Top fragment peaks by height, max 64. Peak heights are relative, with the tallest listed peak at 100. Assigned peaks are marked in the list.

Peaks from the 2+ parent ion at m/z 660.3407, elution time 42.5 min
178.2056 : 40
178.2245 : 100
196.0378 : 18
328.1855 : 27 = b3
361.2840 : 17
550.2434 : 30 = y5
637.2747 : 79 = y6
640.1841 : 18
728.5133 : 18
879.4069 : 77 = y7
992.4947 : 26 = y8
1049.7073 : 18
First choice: LDVIK(gg)SGC(cam)SAR
Match probability: 90%
Close rivals: none found
PTMs: a diglycine remnant of ubiquitin on K5 and carbamidomethylation on C8
Molecular formula: C53H94N18O19S
Cleavages seen: 4 of 10
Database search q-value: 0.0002
Source protein: Serine/threonine-protein kinase Nek9 (NEK9, Q8TD19)
Position in protein: 362-372
Organism: Homo sapiens
Observed mass: 1318.667 Da
Order taken from the database: L1-V3, G7-R11

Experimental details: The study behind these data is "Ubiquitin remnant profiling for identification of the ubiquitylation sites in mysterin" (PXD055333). Derived from Homo sapiens. The sample: strain: HEK293T; material: cells; genotype: mysterin wild type overexpression; extract: K-ε-GG ubiquitin remnant peptide enrichment. The proteins had been digested by trypsin. These are HCD spectra acquired on Orbitrap Fusion Lumos.